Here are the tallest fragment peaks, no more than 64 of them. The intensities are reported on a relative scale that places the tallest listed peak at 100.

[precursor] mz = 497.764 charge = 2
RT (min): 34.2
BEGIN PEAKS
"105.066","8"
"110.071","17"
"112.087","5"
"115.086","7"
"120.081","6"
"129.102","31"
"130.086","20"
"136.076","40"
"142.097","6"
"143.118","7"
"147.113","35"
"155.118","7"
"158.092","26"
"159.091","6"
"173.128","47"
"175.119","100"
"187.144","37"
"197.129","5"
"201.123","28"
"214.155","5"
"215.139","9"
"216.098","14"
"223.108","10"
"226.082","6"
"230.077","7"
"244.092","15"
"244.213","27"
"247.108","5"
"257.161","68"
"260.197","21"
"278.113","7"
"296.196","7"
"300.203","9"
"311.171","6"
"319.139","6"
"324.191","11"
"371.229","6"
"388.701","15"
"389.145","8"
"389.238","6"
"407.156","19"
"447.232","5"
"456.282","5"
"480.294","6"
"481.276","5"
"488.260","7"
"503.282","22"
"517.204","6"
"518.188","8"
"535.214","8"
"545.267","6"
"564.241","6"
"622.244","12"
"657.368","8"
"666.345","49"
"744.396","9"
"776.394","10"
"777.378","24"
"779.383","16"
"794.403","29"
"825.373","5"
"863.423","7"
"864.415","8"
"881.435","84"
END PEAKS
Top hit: LSQYNEIK, very high
PTMs: none; Chemical formula: C44H71N11O15; Matched intensity: 53%; Cleavages seen: 7 of 7; Source protein: Serine/threonine-protein phosphatase (EHI_199120, C4LWV7); Position in protein: 256-263; Species: Entamoeba histolytica
Peak labels: y1-H2O+ 129.102, y1-NH3+ 130.086, immonium Y 136.076, y1+ 147.113, a2+ 173.128, b2+ 201.123, int(SQ) 216.098, int(NE-H2O) 226.082, int(NE) 244.092, y2+ 260.197, int(YN) 278.113, b3-H2O+ 311.171, y3-H2O+ 371.229, y6-H2O++ 388.701, int(YNE-H2O) 389.145, y3+ 389.238, int(YNE) 407.156, y4+ 503.282, int(QYNE) 535.214, y5+ 666.345, y6-H2O+ 776.394, y6-NH3+ 777.378, y6+ 794.403, y7-H2O+ 863.423, y7-NH3+ 864.415, y7+ 881.435

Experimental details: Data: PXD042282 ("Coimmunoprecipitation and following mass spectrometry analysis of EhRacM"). Taxonomy: Entamoeba histolytica HM-1:IMSS. Experimental condition: strain: HM-1:IMSS; material: trophozoites; genotype: HA-EhRacM overexpression; treatment: DSP crosslinking; medium: BIS medium; extract: anti-HA co-immunoprecipitation eluate. Proteins were subjected to digestion with trypsin. Instrument: Orbitrap Fusion Lumos.